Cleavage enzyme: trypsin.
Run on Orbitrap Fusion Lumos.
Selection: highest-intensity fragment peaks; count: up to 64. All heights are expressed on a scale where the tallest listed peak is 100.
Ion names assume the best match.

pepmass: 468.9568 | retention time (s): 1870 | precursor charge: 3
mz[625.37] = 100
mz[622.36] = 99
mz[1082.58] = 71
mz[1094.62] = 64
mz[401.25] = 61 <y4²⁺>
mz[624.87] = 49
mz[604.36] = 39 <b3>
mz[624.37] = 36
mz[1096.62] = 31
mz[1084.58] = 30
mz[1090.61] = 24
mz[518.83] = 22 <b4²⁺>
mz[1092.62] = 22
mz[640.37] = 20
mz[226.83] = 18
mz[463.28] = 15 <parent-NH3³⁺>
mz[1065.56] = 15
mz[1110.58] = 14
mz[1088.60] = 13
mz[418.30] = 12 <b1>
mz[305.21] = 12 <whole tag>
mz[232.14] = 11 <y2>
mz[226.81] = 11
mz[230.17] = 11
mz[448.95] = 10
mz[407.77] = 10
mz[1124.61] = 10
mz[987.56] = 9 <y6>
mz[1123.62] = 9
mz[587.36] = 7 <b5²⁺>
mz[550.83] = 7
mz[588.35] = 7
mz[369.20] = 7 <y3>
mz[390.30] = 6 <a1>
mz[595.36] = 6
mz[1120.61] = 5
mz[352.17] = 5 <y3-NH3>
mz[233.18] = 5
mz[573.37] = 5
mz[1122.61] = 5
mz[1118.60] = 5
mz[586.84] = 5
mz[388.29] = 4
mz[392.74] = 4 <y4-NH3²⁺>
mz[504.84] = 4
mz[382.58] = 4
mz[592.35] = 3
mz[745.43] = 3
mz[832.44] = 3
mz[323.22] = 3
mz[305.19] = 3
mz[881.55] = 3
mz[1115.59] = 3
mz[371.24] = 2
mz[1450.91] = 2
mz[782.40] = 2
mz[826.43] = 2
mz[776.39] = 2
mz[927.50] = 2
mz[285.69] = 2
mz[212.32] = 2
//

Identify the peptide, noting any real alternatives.
(+304.21)-IADK(+304.21)HGR
Estimated confidence: 90%